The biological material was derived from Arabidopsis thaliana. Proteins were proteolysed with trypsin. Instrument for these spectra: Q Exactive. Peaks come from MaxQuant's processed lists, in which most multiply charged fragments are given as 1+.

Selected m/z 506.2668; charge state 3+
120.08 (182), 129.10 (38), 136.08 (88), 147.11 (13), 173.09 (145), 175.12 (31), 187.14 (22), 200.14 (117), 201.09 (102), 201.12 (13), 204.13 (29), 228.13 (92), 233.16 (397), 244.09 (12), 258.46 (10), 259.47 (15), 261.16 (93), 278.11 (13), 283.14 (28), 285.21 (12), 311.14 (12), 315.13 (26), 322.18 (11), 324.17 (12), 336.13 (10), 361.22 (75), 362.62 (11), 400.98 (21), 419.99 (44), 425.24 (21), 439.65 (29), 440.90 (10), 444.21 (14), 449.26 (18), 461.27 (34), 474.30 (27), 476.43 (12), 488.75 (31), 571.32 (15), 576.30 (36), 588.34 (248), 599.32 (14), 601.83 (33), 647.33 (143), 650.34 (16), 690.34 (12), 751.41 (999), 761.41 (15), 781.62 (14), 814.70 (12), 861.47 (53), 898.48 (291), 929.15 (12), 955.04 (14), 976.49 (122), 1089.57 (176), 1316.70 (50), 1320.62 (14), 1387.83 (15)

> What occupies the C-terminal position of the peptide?
It is lysine (K).

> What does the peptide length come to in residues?
Residue count: 14.

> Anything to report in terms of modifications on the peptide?
No, there is none to report.

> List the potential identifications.
1) AENLLDTLADKEGK | 99%

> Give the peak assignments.
147.11 y1; 204.13 y2; 461.27 y4; 576.30 y5; 647.33 y6; 324.17 y6^2; 861.47 y8; 976.49 y9; 488.75 y9^2; 1089.57 y10; 601.83 y11^2; 1316.70 y12; 201.09 b2; 315.13 b3; 129.10 y1-H2O; 650.34 y12-NH3^2; 173.09 a2; 444.21 ADKE internal